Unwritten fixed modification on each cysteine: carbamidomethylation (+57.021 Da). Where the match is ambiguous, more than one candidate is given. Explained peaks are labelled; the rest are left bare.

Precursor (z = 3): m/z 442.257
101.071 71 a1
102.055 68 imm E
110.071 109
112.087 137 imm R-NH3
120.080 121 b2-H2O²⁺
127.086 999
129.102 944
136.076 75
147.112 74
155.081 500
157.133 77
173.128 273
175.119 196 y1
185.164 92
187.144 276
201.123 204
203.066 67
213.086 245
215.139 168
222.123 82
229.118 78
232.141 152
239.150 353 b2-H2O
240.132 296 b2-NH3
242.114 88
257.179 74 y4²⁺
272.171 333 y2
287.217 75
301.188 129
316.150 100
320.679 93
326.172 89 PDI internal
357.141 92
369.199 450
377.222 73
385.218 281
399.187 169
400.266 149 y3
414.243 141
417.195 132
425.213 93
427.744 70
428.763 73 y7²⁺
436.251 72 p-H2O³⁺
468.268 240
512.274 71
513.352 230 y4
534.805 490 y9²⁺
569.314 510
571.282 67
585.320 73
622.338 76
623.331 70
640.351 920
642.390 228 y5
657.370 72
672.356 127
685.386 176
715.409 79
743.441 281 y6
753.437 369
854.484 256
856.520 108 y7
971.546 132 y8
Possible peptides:
  QKPDITELKPR	very strong, 99%
Mods: none | Explained intensity: 27% | Bonds covered: 9 of 10 | Neutral mass: 1323.749 Da | Termini: one end was not made by the enzyme | Order taken from the database: Q1-K2

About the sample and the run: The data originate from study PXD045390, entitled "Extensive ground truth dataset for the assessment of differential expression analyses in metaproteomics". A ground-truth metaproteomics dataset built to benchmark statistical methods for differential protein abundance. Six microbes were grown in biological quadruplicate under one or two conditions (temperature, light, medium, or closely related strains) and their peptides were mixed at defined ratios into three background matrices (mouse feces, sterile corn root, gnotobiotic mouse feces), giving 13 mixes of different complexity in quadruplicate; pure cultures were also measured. The enzyme used for digestion was trypsin. Note that the data were acquired on Orbitrap Exploris 480 with HCD fragmentation.